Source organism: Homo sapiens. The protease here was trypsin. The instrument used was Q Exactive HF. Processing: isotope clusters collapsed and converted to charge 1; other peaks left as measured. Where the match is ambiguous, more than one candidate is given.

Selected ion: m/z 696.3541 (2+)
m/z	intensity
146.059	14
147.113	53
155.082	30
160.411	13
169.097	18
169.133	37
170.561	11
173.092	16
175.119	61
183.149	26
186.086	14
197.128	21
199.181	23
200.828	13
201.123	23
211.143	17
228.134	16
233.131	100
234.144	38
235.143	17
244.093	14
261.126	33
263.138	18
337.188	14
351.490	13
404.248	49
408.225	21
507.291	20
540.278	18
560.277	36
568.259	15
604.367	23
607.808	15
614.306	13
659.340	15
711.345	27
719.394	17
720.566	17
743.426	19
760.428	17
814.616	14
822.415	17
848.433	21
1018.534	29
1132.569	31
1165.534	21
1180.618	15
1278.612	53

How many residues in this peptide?
Residue count: 13.

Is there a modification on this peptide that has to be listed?
Yes. Present: oxidation on M9 and oxidation to kynurenine on W12.

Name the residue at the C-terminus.
K, that is, lysine.

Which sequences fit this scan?
#1 LPGGNEIGM[Oxidation]VAW[Trp->Kynurenin]K (prob. 85%)

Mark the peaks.
147.113: y1
183.149: a2
211.143: b2
337.188: y2
408.225: y3
507.291: y4
711.345: y6
1278.612: y12

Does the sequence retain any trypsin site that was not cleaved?
None were missed.

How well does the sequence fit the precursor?
Error +1.6 ppm vs. calculated m/z 696.3530.

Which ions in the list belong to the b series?
b2.

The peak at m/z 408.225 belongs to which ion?
The peak at m/z 408.225 is assigned to y3, which represents the last 3 residues (AWK), charge 1+.